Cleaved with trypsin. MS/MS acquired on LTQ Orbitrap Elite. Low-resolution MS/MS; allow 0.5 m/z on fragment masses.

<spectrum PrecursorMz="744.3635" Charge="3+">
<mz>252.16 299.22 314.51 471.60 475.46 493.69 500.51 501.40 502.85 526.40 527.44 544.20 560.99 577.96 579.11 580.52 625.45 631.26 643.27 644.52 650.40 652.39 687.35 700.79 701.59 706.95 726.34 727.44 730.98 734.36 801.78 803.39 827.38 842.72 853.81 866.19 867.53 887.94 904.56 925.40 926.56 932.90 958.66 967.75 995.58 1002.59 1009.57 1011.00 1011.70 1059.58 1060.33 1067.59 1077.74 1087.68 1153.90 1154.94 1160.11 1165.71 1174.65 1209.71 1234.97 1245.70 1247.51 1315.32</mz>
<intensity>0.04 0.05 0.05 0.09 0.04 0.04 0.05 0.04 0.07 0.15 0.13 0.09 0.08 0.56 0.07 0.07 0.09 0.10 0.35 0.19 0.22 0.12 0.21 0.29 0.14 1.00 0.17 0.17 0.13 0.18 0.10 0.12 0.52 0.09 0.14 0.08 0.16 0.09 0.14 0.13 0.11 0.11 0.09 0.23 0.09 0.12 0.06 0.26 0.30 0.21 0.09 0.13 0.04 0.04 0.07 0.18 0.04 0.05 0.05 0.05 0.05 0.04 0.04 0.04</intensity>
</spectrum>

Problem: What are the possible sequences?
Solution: IPSAEMNDK[Label:13C(6)15N(2)]GLYTFEVENR[Label:13C(6)15N(4)] 99%

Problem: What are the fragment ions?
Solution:
mz,ion
299.22,y2
526.40,b10^2+
687.35,y11^2+
706.95,y18^3+
726.34,b7-NH3
803.39,y6
867.53,y14^2+
904.56,y7
967.75,y16^2+
1011.00,y17^2+
1059.58,y18^2+
1067.59,y8

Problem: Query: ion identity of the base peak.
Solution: m/z 706.95 represents y18^3+, namely the last 18 residues (PSAEMNDKGLYTFEVENR), charge 3+.

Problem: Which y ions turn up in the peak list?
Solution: y2, y6, y7, y8, y11, y14, y16, y17 and y18.

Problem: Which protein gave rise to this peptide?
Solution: Titin (Ttn, A2ASS6), residues 7592 to 7610.